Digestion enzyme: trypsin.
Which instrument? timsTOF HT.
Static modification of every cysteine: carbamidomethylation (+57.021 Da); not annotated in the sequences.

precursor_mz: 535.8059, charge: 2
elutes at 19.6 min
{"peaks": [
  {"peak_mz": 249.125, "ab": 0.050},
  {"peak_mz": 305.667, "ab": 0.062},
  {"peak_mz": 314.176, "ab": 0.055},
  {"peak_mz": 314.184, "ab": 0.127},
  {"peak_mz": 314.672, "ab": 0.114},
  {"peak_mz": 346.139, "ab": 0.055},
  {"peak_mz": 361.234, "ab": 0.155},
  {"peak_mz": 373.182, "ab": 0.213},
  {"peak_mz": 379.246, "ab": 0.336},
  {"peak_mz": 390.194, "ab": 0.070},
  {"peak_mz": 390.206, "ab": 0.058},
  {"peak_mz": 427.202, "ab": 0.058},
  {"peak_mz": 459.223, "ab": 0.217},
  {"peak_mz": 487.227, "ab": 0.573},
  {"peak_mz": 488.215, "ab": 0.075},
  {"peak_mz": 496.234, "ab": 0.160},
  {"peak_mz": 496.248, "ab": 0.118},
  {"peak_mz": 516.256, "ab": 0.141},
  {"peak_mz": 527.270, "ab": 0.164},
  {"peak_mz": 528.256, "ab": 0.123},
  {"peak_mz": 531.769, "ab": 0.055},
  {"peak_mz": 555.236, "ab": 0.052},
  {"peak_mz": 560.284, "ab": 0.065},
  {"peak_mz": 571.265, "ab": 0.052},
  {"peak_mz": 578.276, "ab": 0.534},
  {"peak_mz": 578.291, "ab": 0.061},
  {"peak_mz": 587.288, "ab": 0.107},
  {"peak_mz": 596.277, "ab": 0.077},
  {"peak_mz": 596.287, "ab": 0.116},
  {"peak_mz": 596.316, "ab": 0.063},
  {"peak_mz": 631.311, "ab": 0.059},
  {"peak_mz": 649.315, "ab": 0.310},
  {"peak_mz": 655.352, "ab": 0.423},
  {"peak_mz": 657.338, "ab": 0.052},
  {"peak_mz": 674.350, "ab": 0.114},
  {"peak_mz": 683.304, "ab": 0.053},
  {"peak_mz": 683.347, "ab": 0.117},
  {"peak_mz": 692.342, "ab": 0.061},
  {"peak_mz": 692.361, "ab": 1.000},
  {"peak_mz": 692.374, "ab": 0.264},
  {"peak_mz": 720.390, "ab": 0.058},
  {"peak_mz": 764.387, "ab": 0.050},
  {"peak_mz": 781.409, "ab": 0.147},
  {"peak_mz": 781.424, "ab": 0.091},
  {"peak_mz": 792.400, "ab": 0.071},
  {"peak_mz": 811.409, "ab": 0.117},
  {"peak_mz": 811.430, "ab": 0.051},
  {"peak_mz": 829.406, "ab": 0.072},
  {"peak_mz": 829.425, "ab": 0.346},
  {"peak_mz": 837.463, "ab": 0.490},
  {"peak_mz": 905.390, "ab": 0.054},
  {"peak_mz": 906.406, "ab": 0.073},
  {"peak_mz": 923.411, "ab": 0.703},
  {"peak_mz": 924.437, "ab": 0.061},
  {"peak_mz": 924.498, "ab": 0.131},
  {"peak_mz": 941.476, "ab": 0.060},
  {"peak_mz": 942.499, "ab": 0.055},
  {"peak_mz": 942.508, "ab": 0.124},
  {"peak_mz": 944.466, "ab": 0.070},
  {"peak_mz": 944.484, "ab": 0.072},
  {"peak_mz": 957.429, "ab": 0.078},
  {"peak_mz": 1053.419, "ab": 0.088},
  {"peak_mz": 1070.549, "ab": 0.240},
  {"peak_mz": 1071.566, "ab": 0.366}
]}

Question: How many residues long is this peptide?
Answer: A total of 9 residues.

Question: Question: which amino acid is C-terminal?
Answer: It is lysine (K).

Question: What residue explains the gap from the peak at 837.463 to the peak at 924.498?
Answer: Difference 87.035, in line with serine (S) (residue mass 87.032).

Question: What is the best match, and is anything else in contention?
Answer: {"KIHPVFN[Deamidated]SK": "highly likely, 95%"}

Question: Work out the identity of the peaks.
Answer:
496.234  y4
692.361  y6
829.425  y7
942.508  y8
379.246  b3
837.463  b7
924.498  b8
578.276  y5-NH3
674.350  y6-H2O
811.409  y7-H2O
361.234  b3-H2O
459.223  internal-PVFN[Deamidated]

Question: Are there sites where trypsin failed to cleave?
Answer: Missed cleavages: 1; C-terminal to K1.